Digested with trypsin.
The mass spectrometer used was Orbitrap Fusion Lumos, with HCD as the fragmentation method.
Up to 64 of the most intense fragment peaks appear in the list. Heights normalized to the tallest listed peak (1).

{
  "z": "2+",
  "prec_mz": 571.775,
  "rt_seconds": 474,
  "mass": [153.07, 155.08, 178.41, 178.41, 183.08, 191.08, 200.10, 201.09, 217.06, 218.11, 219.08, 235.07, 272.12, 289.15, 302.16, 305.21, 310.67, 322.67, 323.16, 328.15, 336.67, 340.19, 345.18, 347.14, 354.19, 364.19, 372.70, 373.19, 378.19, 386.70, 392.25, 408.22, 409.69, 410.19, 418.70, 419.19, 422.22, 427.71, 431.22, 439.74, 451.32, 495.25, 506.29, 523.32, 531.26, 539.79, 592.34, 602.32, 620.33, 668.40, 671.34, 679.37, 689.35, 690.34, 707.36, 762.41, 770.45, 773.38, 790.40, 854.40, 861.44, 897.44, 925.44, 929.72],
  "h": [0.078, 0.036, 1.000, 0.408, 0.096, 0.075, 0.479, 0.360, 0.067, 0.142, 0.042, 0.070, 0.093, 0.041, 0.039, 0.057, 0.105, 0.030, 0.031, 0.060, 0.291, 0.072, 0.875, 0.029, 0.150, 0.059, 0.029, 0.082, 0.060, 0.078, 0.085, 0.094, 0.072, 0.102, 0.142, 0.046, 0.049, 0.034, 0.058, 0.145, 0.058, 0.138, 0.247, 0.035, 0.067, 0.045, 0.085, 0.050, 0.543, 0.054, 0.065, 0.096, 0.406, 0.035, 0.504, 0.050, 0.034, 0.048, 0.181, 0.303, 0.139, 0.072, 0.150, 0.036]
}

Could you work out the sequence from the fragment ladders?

Precursor: m/z 571.775; charge: 2+; neutral mass: 1141.535 Da.

Here is the b series, read from the N-terminus and starting from a proton (1.007):
b1 392.25: +391.24 = S with the terminal +304.21
b2 506.29: +114.04 = N
b3 620.33: +114.04 = N
b4 707.36: +87.03 = S
b5 854.40: +147.04 = M(+15.99)
b6 925.44: +71.04 = A
Between the last b ion and the whole peptide (MH+ - H2O): 199.09 = a gap that may be A + Q (this step gives no order)

Combined: [TMTpro]-SNNSM[Oxidation]A[gap 199.09]. These steps give only the mass of each gap.

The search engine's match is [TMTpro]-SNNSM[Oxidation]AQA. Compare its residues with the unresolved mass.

199.09 Da is QA, whose residues add up to 199.096.
Its calculated mass is 1141.536 Da, and the precursor gives 1141.535.

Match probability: 99%
Peaks accounted for: 620.33 [b3]; 707.36 [b4]; 200.10 [y2-H2O]; 689.35 [b4-H2O]; 201.09 [y2-NH3]; 854.40 [b5]; 506.29 [b2]; 790.40 [b5-CH4SO]; 925.44 [b6]; 218.11 [y2]; 861.44 [b6-CH4SO]; 679.37 [a4]; 272.12 [y3-NH3]; 392.25 [b1]; 592.34 [a3]; 897.44 [a6]; 305.21 [intact tag]; 602.32 [b3-H2O]; 289.15 [y3]; 690.34 [b4-NH3]; 347.14 [int M[Oxidation]AQ]